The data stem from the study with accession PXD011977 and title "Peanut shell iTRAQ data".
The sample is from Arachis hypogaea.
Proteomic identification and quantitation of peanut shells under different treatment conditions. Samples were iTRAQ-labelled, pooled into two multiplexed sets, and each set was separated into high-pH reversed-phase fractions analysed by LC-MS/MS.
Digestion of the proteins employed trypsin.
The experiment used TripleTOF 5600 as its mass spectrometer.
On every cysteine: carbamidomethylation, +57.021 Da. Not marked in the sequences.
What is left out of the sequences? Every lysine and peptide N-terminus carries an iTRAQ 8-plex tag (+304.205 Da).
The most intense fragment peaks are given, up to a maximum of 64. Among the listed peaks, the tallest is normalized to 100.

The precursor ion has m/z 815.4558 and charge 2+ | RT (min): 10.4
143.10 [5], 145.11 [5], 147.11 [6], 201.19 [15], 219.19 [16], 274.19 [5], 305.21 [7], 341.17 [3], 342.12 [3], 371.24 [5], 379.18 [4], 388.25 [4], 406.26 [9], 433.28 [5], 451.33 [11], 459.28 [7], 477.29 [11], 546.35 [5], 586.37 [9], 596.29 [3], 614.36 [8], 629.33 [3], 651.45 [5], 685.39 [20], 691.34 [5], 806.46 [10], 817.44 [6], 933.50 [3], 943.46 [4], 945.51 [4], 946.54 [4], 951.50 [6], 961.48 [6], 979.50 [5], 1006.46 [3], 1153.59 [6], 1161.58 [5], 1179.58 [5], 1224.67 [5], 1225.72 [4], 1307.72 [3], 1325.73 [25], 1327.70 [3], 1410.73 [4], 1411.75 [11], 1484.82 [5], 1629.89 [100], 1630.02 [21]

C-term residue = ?
Lysine [K].

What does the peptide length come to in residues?
9 amino acid residues.

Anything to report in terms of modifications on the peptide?
No, there is none to report.

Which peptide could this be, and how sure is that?
TAHAMYSLK - probable

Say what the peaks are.
cleaved tag = 305.21 | b1 = 406.26 | y1 = 451.33 | b2-H2O = 459.28 | a3 = 586.37 | b3 = 614.36 | b4 = 685.39 | precursor-H2O^2 = 806.46 | a6 = 951.50 | b6-H2O = 961.48 | b6 = 979.50 | y8 = 1224.67

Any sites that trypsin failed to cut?
None.

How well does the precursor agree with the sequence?
A theoretical m/z of 815.4658 puts the error at -12.2 ppm.

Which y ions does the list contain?
y1 and y8.